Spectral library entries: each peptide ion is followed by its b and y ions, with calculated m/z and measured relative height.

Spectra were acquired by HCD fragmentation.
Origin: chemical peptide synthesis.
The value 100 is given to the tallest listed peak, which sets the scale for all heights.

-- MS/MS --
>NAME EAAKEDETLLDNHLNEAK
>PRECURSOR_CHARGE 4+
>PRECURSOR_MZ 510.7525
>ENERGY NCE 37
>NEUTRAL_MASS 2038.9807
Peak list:
(147.113, 66) "y1"
(201.087, 6) "b2"
(218.150, 100) "y2"
(272.124, 2) "b3"
(347.193, 14) "y3"
(356.193, 24) "y6(2+)"
(400.219, 5) "b4"
(413.214, 35) "y7(2+)"
(461.235, 53) "y4"
(466.240, 4) "y12(3+)"
(470.728, 63) "y8(2+)"
(494.235, 17) "b9(2+)"
(527.270, 95) "y9(2+)"
(529.262, 4) "b5"
(574.320, 61) "y5"
(583.812, 27) "y10(2+)"
(590.295, 4) "y15(3+)"
(634.336, 10) "y11(2+)"
(644.289, 7) "b6"
(711.378, 33) "y6"
(773.331, 6) "b7"
(790.384, 5) "b14(2+)"
(825.421, 22) "y7"
(874.379, 2) "b8"
(940.448, 43) "y8"
(1053.532, 21) "y9"
(1166.616, 3) "y10"

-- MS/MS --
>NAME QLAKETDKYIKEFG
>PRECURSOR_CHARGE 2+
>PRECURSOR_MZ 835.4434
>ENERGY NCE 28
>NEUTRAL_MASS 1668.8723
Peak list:
(223.108, 22) "y2"
(242.150, 75) "b2"
(313.187, 53) "b3"
(352.150, 12) "y3"
(480.245, 100) "y4"
(593.329, 31) "y5"
(659.872, 50) "b11(2+)"
(679.354, 16) "y11(2+)"
(714.872, 44) "y12(2+)"
(724.393, 69) "b12(2+)"
(756.393, 19) "y6"
(771.414, 16) "y13(2+)"
(786.399, 28) "b7"
(797.927, 50) "b13(2+)"
(884.488, 22) "y7"
(914.494, 12) "b8"
(1077.557, 12) "b9"
(1100.562, 28) "y9"
(1190.642, 38) "b10"
(1229.605, 31) "y10"
(1357.700, 25) "y11"

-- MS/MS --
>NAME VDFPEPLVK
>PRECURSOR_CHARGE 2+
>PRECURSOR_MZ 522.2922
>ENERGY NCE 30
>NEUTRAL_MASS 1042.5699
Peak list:
(147.113, 6) "y1"
(215.103, 42) "b2"
(246.181, 4) "y2"
(341.710, 38) "y6(2+)"
(362.171, 5) "b3"
(415.245, 41) "y7(2+)"
(456.318, 44) "y4"
(585.361, 10) "y5"
(682.413, 100) "y6"
(798.403, 2) "b7"
(829.482, 34) "y7"
(944.509, 24) "y8"

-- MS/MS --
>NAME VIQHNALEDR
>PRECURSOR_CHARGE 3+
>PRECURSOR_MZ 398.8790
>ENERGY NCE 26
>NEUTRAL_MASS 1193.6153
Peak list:
(175.119, 40) "y1"
(213.160, 20) "b2"
(266.640, 2) "y4(2+)"
(290.146, 45) "y2"
(296.664, 5) "b5(2+)"
(332.182, 4) "b6(2+)"
(419.188, 82) "y3"
(427.709, 96) "y7(2+)"
(478.277, 4) "b4"
(491.739, 20) "y8(2+)"
(532.273, 49) "y4"
(548.281, 71) "y9(2+)"
(592.320, 7) "b5"
(603.310, 44) "y5"
(663.357, 16) "b6"
(717.353, 100) "y6"
(854.411, 44) "y7"

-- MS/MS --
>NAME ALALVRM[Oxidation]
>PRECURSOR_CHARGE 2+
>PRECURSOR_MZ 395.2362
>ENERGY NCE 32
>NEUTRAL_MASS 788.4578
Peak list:
(166.053, 3) "y1"
(185.128, 63) "b2"
(256.166, 14) "b3"
(267.657, 3) "y4(2+)"
(322.154, 6) "y2"
(421.223, 32) "y3"
(534.307, 40) "y4"
(605.344, 100) "y5"
(718.428, 3) "y6"